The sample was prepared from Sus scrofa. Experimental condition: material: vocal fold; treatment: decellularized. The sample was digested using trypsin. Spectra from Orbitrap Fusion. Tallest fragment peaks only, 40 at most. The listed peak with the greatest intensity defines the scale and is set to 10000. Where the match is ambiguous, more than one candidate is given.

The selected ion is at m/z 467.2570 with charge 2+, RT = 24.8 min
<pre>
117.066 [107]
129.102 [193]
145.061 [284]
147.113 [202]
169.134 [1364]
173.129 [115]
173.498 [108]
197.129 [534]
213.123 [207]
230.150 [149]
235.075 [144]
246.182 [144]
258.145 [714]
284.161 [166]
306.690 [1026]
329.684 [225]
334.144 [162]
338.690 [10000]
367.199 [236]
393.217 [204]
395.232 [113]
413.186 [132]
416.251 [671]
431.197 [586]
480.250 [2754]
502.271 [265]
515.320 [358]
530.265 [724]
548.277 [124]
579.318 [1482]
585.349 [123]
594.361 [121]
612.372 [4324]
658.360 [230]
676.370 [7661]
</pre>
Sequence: SGIPVSM(ox)VK - 99%
Modifications: oxidation on M7; Calculated mass: 932.5001 Da; Intensity explained: 96%; Bond coverage: 7 of 8; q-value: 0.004; Source protein: BPI fold containing family B member 1 (BPIFB1, A0A4X1T1S8); Protein positions: 439-447
Assignments:
m/z 147.113: y1
m/z 246.182: y2
m/z 393.217: y3
m/z 480.250: y4
m/z 579.318: y5
m/z 676.370: y6
m/z 338.690: y6(2+)
m/z 395.232: y7(2+)
m/z 145.061: b2
m/z 258.145: b3
m/z 129.102: y1-18
m/z 416.251: y4-64
m/z 515.320: y5-64
m/z 612.372: y6-64
m/z 658.360: y6-18
m/z 306.690: y6-64(2+)
m/z 329.684: y6-18(2+)
m/z 117.066: a2
m/z 230.150: a3
m/z 169.134: int(PV-28)
m/z 197.129: int(PV)
m/z 235.075: int(SM(ox))
m/z 284.161: int(PVS)
m/z 334.144: int(VSM(ox))
m/z 431.197: int(PVSM(ox))
m/z 530.265: int(PVSM(ox)V)